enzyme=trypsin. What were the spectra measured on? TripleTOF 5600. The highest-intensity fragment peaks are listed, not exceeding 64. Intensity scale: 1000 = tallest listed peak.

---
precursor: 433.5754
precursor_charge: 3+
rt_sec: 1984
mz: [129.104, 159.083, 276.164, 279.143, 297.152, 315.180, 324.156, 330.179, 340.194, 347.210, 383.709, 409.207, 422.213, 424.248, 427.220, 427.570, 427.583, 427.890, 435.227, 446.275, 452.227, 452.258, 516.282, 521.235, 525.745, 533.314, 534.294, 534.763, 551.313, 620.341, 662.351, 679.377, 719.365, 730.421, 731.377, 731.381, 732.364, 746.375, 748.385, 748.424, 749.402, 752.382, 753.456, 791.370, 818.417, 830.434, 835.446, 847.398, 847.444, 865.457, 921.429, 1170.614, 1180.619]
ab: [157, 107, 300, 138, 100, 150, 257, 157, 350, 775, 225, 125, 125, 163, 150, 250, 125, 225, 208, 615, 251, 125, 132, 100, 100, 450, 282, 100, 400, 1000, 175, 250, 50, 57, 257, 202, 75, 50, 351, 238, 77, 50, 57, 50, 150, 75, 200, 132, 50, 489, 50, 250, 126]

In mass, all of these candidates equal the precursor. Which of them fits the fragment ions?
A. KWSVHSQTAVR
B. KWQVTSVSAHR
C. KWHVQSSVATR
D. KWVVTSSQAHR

C - KWHVQSSVATR. Compare the matched b and y ions: 4 for A, 2 for B, 13 for C and 2 for D.

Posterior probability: 99%
Explained peaks:
mz,ion
276.164,y2
315.180,b2
330.179,y3-NH3
340.194,b5^2+
347.210,y3
383.709,b6^2+
424.248,a3
427.220,b7^2+
427.570,p-H2O^3+
427.890,p-NH3^3+
446.275,y4
452.227,internal-HVQS
516.282,y5-NH3
533.314,y5
534.294,b4-NH3
551.313,b4
620.341,y6
662.351,b5-NH3
679.377,b5
731.377,y7-NH3
748.385,y7
830.434,y8-NH3
1170.614,y10